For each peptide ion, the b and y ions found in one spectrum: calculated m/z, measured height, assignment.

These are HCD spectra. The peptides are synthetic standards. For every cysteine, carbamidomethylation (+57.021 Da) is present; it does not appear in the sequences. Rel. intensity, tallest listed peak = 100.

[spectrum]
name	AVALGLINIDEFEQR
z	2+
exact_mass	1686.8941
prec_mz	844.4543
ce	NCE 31
mz	INTENSITY	Ion
1517.796	6	y13
1446.759	8	y12
1333.675	60	y11
1276.653	17	y10
1163.569	63	y9
1050.485	88	y8
936.442	21	y7
865.551	2	b9
823.358	43	y6
759.402	1	y13(2+)
752.466	3	b8
723.883	2	y12(2+)
708.331	23	y5
638.830	1	y10(2+)
638.424	4	b7
582.288	1	y9(2+)
579.289	13	y4
525.746	1	y8(2+)
525.340	27	b6
432.220	7	y3
412.255	29	b5
355.234	25	b4
303.178	19	y2
242.150	100	b3
175.119	8	y1
171.113	38	b2

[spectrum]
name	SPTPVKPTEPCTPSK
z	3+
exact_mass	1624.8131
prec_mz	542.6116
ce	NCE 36
mz	INTENSITY	Ion
1243.635	2	y11
1144.567	10	y10
1016.472	100	y9
937.499	2	b9
919.419	9	y8
818.371	8	y7
721.371	11	y13(2+)
689.329	78	y6
670.848	24	y12(2+)
622.321	2	y11(2+)
610.356	1	b6
592.276	12	y5
572.787	36	y10(2+)
508.740	9	y9(2+)
482.261	2	b5
432.245	15	y4
345.168	26	y6(2+)
331.198	40	y3
286.140	13	b3
234.145	8	y2
185.092	45	b2
147.113	12	y1

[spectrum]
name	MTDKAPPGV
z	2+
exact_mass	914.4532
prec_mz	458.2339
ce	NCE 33
mz	INTENSITY	Ion
798.381	3	b8
784.420	10	y8
683.372	10	y7
644.307	7	b6
568.345	3	y6
547.254	8	b5
476.217	2	b4
440.250	6	y5
369.213	100	y4
348.122	1	b3
322.657	3	b6(2+)
272.160	17	y3
233.095	6	b2
175.108	1	y2
118.086	5	y1

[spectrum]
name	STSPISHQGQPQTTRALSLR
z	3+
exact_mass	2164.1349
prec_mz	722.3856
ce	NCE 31
mz	INTENSITY	Ion
1142.664	1	y10
1023.485	3	b10
996.019	1	b19(2+)
989.035	23	y18(2+)
945.519	57	y17(2+)
939.477	1	b18(2+)
896.992	22	y16(2+)
895.427	1	b9
840.450	100	y15(2+)
839.419	1	b16(2+)
838.405	4	b8
796.934	61	y14(2+)
728.405	67	y13(2+)
664.376	58	y12(2+)
635.865	3	y11(2+)
573.288	2	b6
571.836	18	y10(2+)
559.356	2	y5
486.256	3	b5
459.280	2	y8(2+)
408.756	1	y7(2+)
375.235	1	y3
373.172	4	b4
276.119	1	b3
189.087	6	b2
175.119	13	y1

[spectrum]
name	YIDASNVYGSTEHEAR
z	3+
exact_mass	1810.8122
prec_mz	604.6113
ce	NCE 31
mz	INTENSITY	Ion
1262.576	3	y11
1148.533	14	y10
1049.465	100	y9
886.401	85	y8
829.380	18	y7
824.882	11	y15(2+)
768.340	83	y14(2+)
763.362	5	b7
742.348	15	y6
710.826	15	y13(2+)
675.308	30	y12(2+)
664.294	3	b6
641.300	10	y5
631.792	9	y11(2+)
574.770	13	y10(2+)
525.236	28	y9(2+)
512.258	20	y4
463.219	3	b4
443.704	8	y8(2+)
415.194	6	y7(2+)
392.182	20	b3
375.199	8	y3
277.155	27	b2
256.632	2	y4(2+)
246.156	14	y2
175.119	13	y1

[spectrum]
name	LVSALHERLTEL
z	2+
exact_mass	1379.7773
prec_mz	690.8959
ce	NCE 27
mz	INTENSITY	Ion
1267.700	3	y11
1249.690	2	b11
1168.632	62	y10
1120.647	5	b10
1081.600	10	y9
1019.600	6	b9
1010.563	24	y8
906.516	4	b8
897.479	65	y7
760.420	26	y6
750.414	6	b7
634.354	39	y11(2+)
631.377	14	y5
625.349	58	b11(2+)
621.372	11	b6
584.820	100	y10(2+)
560.827	22	b10(2+)
541.304	11	y9(2+)
510.303	8	b9(2+)
505.785	9	y8(2+)
484.313	7	b5
475.276	1	y4
453.761	5	b8(2+)
449.243	13	y7(2+)
371.229	15	b4
362.192	4	y3
300.192	10	b3
261.145	3	y2
213.160	30	b2
132.102	2	y1

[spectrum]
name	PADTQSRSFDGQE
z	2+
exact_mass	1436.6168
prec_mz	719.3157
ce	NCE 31
mz	INTENSITY	Ion
1340.571	52	y12
1290.571	11	b12
1269.534	85	y11
1162.512	37	b11
1154.507	49	y10
1105.491	60	b10
1053.460	32	y9
990.464	32	b9
925.401	65	y8
843.396	14	b8
838.369	18	y7
756.363	21	b7
682.268	6	y6
645.789	83	b12(2+)
600.262	4	b6
595.236	4	y5
581.760	19	b11(2+)
553.249	76	b10(2+)
513.230	20	b5
495.736	6	b9(2+)
448.167	9	y4
422.201	5	b8(2+)
385.172	28	b4
378.685	1	b7(2+)
333.140	14	y3
284.124	100	b3
276.119	15	y2
169.097	90	b2
148.060	25	y1

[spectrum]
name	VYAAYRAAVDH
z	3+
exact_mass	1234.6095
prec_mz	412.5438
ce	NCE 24
mz	INTENSITY	Ion
973.485	1	y9
902.448	1	y8
866.452	1	b8
831.411	1	y7
668.347	1	y6
568.778	44	y10(2+)
512.246	1	y5
487.246	100	y9(2+)
451.728	11	y8(2+)
441.209	1	y4
433.730	1	b8(2+)
416.209	3	y7(2+)
405.213	1	b4
398.211	1	b7(2+)
370.172	1	y3
362.692	1	b6(2+)
334.677	1	y6(2+)
334.176	1	b3
271.104	6	y2
263.139	9	b2
156.077	17	y1

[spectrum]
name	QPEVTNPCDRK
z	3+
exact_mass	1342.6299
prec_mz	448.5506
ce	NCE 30
mz	INTENSITY	Ion
890.415	11	y7
789.367	11	y6
675.324	100	y5
578.271	24	y4
559.767	17	y9(2+)
555.277	1	b5
495.245	16	y8(2+)
445.711	30	y7(2+)
418.241	13	y3
395.187	16	y6(2+)
338.166	98	y5(2+)
303.214	13	y2
289.639	1	y4(2+)
226.119	1	b2
152.111	5	y2(2+)
147.113	25	y1

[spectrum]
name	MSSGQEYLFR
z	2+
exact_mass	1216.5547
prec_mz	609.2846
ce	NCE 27
mz	INTENSITY	Ion
1086.521	70	y9
1043.450	1	b9
999.489	100	y8
912.457	46	y7
896.382	2	b8
855.436	18	y6
783.298	2	b7
727.377	51	y5
620.234	4	b6
598.335	38	y4
543.764	10	y9(2+)
500.248	9	y8(2+)
456.732	3	y7(2+)
435.271	21	y3
428.222	4	y6(2+)
364.192	2	y5(2+)
363.133	3	b4
322.187	24	y2
306.112	3	b3
219.080	40	b2
175.119	13	y1

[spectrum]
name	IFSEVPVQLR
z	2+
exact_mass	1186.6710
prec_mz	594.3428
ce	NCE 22
mz	INTENSITY	Ion
1074.594	6	y9
927.526	70	y8
840.494	10	y7
711.451	23	y6
612.383	100	y5
576.303	22	b5
537.801	6	y9(2+)
477.234	13	b4
464.267	3	y8(2+)
416.262	3	y3
348.192	6	b3
288.203	3	y2
261.160	33	b2
175.119	7	y1

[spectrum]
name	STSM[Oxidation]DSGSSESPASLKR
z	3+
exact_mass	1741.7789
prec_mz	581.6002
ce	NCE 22
mz	INTENSITY	Ion
1072.374	1	b11
985.341	1	b10
828.381	1	y16(2+)
777.857	100	y15(2+)
758.452	3	y7
734.341	19	y14(2+)
671.420	7	y6
660.823	26	y13(2+)
625.213	1	b6
603.310	14	y12(2+)
574.367	1	y5
559.794	10	y11(2+)
538.181	3	b5
531.283	2	y10(2+)
503.330	1	y4
487.767	2	y9(2+)
444.251	1	y8(2+)
423.154	2	b4
416.298	1	y3
379.730	6	y7(2+)
336.214	7	y6(2+)
276.119	1	b3
189.087	21	b2
175.119	1	y1

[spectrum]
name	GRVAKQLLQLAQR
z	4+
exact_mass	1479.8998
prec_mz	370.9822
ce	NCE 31
mz	INTENSITY	Ion
753.473	7	b7
640.389	12	b6
615.357	9	y5
512.330	26	b5
497.811	11	b9(2+)
487.299	54	y4
475.300	7	y12(3+)
433.782	23	b8(2+)
384.235	20	b4
377.240	63	b7(2+)
374.215	100	y3
320.698	18	b6(2+)
303.178	56	y2
256.669	2	b5(2+)
214.130	6	b2
187.611	3	y3(2+)
175.119	45	y1
152.092	1	y2(2+)